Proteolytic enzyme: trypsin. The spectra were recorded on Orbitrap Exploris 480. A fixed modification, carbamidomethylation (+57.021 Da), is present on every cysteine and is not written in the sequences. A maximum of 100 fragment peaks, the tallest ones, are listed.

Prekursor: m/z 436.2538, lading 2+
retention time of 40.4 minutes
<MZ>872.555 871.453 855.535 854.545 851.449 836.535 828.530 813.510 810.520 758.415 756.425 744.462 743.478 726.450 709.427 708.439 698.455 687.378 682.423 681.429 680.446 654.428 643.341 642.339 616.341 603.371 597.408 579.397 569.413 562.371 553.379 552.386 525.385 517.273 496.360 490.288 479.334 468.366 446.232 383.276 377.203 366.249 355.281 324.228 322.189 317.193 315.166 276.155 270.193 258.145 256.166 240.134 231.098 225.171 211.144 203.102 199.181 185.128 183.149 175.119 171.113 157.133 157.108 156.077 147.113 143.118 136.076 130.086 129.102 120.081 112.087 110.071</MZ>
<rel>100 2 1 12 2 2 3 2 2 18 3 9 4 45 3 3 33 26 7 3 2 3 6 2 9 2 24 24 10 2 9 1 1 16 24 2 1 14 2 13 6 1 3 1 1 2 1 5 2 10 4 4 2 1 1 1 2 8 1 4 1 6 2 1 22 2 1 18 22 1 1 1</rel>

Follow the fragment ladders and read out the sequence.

With a charge of 2+, the precursor at m/z 436.2538 amounts to 870.493 Da as a neutral molecule.

y series, C-terminal end first, starting from the mass of water plus a proton (19.018):
y1 175.119: +156.101 = R
y3 317.193: +142.074 = possibly A + A
y4 446.232: +129.039 = E
y5 517.273: +71.041 = A
y6 616.341: +99.068 = V
y7 687.378: +71.037 = A
y8 758.415: +71.037 = A
Gap from the last y ion to MH+: 113.09 = L/I

The b series goes from the N-terminus, and its starting value is a proton (1.007):
b2 185.128: +184.121 = a gap consistent with A + L/I
b3 256.166: +71.038 = A

Putting the steps together: LAAVAE[gap 142.074]R. This is not a full sequence. Mass does not tell L from I, so L stands for either.

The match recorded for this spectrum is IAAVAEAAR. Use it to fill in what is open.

142.074: AA, 142.074 by calculation
Its calculated mass is 870.492 Da, and the precursor gives 870.493.

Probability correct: 99%
What each peak is: 175.12 [y1], 317.19 [y3], 446.23 [y4], 517.27 [y5], 616.34 [y6], 687.38 [y7], 758.42 [y8], 185.13 [b2], 256.17 [b3], 157.11 [y1-H2O], 157.13 [a2], 112.09 [imm R-NH3]
Further peaks fit a co-eluting peptide: RILITEK, charge 2, m/z 436.78; its peaks: 147.11 [y1], 270.19 [b2], 276.16 [y2], 377.20 [y3], 383.28 [b3], 490.29 [y4], 496.36 [b4], 597.41 [b5], 603.37 [y5], 726.45 [b6]